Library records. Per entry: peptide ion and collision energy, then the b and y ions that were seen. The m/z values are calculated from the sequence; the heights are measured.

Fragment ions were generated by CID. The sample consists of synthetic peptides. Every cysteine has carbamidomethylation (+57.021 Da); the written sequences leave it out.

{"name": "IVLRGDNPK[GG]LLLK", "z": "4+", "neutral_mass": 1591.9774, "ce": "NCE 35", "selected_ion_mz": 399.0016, "mz_array": [147.113, 213.160, 241.676, 243.506, 243.686, 260.197, 270.187, 326.244, 327.700, 352.213, 364.755, 369.880, 371.221, 373.281, 384.722, 407.575, 413.281, 423.254, 433.248, 445.270, 460.949, 470.303, 482.345, 482.965, 486.365, 493.972, 539.366, 554.317, 556.327, 610.859, 634.378, 654.393, 667.401, 768.436], "intensity_array": [7, 15, 2, 1, 2, 14, 1, 1, 2, 1, 3, 28, 17, 13, 45, 6, 19, 6, 2, 11, 100, 3, 3, 7, 23, 91, 2, 4, 7, 11, 2, 2, 13, 3], "ion": ["y1", "b2", "b4++", "y5+++", "y4++", "y2", "b5++", "b3", "b6++", "y8+++", "y5++", "b9+++", "y9+++", "y3", "b7++", "b10+++", "y6++", "y10+++", "b8++", "b11+++", "y11+++", "y7++", "b4", "b12+++", "y4", "y12+++", "b5", "b9++", "y9++", "b10++", "y10++", "b6", "b11++", "b7"]}

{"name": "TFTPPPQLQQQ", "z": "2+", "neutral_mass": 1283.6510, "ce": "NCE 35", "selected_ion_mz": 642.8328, "mz_array": [249.123, 275.135, 350.171, 403.194, 516.278, 544.277, 741.389, 769.388, 838.442, 882.472, 935.495, 1010.531, 1138.589], "intensity_array": [10, 3, 27, 9, 7, 5, 6, 7, 7, 12, 100, 8, 6], "ion": ["b2", "y2", "b3", "y3", "y4", "b5", "y6", "b7", "y7", "b8", "y8", "b9", "b10"]}

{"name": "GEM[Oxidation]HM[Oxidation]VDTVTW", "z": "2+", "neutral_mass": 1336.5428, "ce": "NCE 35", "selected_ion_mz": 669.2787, "mz_array": [205.097, 306.145, 405.213, 467.176, 471.166, 502.729, 506.261, 516.710, 567.234, 576.247, 618.201, 621.288, 640.768, 717.269, 720.356, 832.296, 933.344, 1004.451, 1032.412, 1133.460], "intensity_array": [12, 66, 5, 4, 1, 5, 4, 9, 83, 3, 2, 4, 3, 11, 1, 11, 14, 1, 100, 36], "ion": ["y1", "y2", "y3", "b8++", "b4", "y8++", "y4", "b9++", "b10++", "y9++", "b5", "y5", "y10++", "b6", "y6", "b7", "b8", "y8", "b9", "b10"]}

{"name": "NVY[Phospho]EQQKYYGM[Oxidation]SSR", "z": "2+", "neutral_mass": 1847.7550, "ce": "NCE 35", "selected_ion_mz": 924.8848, "mz_array": [262.151, 349.183, 440.187, 457.148, 485.705, 496.218, 553.240, 568.264, 586.191, 632.293, 648.768, 677.279, 696.814, 714.249, 716.303, 750.797, 794.313, 818.329, 837.829, 842.308, 867.863, 879.367, 970.403, 1007.461, 1133.466, 1135.520, 1263.579, 1296.530, 1353.551, 1392.621, 1500.587, 1635.651, 1674.651], "intensity_array": [1, 7, 2, 14, 2, 6, 50, 2, 17, 2, 4, 2, 10, 15, 59, 8, 5, 62, 13, 27, 27, 100, 14, 28, 13, 25, 20, 39, 7, 13, 6, 4, 3], "ion": ["y2", "y3", "y7++", "b3", "b7++", "y4", "y5", "y9++", "b4", "y10++", "b9++", "b10++", "y11++", "b5", "y6", "b11++", "b12++", "y12++", "b13++", "b6", "y13++", "y7", "b7", "y8", "b8", "y9", "y10", "b9", "b10", "y11", "b11", "y12", "b13"]}

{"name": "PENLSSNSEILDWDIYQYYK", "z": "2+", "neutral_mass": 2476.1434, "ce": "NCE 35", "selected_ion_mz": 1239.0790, "mz_array": [454.230, 473.239, 541.262, 601.298, 628.294, 742.337, 764.361, 829.369, 877.445, 925.436, 958.411, 992.472, 1071.495, 1126.031, 1178.552, 1184.579, 1293.579, 1299.606, 1406.663, 1485.686, 1519.747, 1600.713, 1648.789, 1713.797, 1735.821, 1849.864, 1876.860, 1936.896], "intensity_array": [7, 14, 6, 14, 3, 8, 43, 6, 36, 4, 13, 52, 27, 5, 85, 23, 93, 42, 100, 13, 50, 21, 19, 12, 23, 13, 5, 18], "ion": ["b4", "y3", "b5", "y4", "b6", "b7", "y5", "b8", "y6", "y14++", "b9", "y7", "b10", "y18++", "y8", "b11", "y9", "b12", "y10", "b13", "y11", "b14", "y12", "b15", "y13", "y14", "b16", "y15"]}

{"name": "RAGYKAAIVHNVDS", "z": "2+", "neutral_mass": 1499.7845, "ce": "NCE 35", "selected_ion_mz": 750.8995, "mz_array": [434.188, 448.230, 465.780, 534.309, 571.247, 576.325, 591.331, 608.820, 640.865, 647.362, 670.315, 698.378, 718.399, 783.400, 831.484, 854.437, 925.474, 930.552, 1067.611], "intensity_array": [1, 2, 4, 18, 15, 4, 21, 1, 64, 3, 9, 100, 8, 2, 18, 2, 2, 28, 11], "ion": ["y4", "b4", "b9++", "b10++", "y5", "b5", "b11++", "y11++", "b12++", "b6", "y6", "b13++", "b7", "y7", "b8", "y8", "y9", "b9", "b10"]}

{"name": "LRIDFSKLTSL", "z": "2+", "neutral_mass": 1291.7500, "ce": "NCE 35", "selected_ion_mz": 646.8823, "mz_array": [219.134, 270.192, 320.182, 366.706, 383.277, 398.234, 430.753, 433.266, 487.295, 498.303, 512.290, 537.819, 561.361, 581.335, 590.340, 732.404, 795.461, 860.499, 910.488, 973.583, 1023.572, 1074.631, 1161.663], "intensity_array": [10, 11, 10, 1, 5, 1, 11, 6, 44, 100, 2, 77, 9, 64, 65, 45, 32, 77, 3, 45, 6, 6, 1], "ion": ["y2", "b2", "y3", "b6++", "b3", "y7++", "b7++", "y4", "b8++", "b4", "y9++", "b9++", "y5", "b10++", "y10++", "b6", "y7", "b7", "y8", "b8", "y9", "b9", "b10"]}